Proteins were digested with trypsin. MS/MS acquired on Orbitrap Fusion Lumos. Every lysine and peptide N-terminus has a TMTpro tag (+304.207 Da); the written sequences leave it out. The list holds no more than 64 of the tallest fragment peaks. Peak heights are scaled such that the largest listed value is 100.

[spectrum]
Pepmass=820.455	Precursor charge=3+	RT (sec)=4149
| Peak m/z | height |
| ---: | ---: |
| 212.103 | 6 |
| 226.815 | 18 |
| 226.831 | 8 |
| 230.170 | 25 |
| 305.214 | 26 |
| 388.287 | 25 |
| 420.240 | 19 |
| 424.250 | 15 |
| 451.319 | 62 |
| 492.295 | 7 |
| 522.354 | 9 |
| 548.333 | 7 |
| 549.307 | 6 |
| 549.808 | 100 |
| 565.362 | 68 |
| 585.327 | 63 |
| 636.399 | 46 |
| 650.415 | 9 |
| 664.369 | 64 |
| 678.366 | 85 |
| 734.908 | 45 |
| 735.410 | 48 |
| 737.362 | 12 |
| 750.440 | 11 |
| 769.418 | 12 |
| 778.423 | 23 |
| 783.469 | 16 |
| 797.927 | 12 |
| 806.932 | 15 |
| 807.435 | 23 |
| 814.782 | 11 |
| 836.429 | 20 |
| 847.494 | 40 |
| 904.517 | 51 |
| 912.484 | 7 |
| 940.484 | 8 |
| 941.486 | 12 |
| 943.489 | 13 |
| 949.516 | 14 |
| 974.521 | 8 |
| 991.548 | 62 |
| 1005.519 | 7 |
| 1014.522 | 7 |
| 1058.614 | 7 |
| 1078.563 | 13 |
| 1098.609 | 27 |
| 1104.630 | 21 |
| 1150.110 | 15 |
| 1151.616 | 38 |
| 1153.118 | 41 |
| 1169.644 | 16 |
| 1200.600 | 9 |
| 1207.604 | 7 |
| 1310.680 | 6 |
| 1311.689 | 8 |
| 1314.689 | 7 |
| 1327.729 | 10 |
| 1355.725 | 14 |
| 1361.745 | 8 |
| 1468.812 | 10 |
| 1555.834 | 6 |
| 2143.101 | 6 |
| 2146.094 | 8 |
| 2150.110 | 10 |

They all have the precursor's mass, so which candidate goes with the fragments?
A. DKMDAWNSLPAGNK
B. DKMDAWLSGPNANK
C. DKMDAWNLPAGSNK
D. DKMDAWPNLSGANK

(B)
The b and y ion matches total 12 for A, 24 for B, 12 for C and 14 for D.

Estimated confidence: 99%
Annotated peaks: PN internal = 212.103 | cleaved tag = 305.214 | b1 = 420.240 | y5(2+) = 424.250 | y1 = 451.319 | b3(2+) = 492.295 | y2-NH3 = 548.333 | b4(2+) = 549.808 | y2 = 565.362 | b5(2+) = 585.327 | y3 = 636.399 | b6(2+) = 678.366 | b7(2+) = 734.908 | b7(2+) 13C = 735.410 | y4 = 750.440 | b8-H2O(2+) = 769.418 | b8(2+) = 778.423 | b9-H2O(2+) = 797.927 | b9(2+) = 806.932 | b9(2+) 13C = 807.435 | precursor-NH3(3+) = 814.782 | y5 = 847.494 | y6 = 904.517 | b11(2+) = 912.484 | y7-NH3 = 974.521 | y7 = 991.548 | b4 = 1098.609 | y8 = 1104.630 | b5 = 1169.644 | a6 = 1327.729 | b6 = 1355.725 | y10 = 1361.745 | b7 = 1468.812 | b8 = 1555.834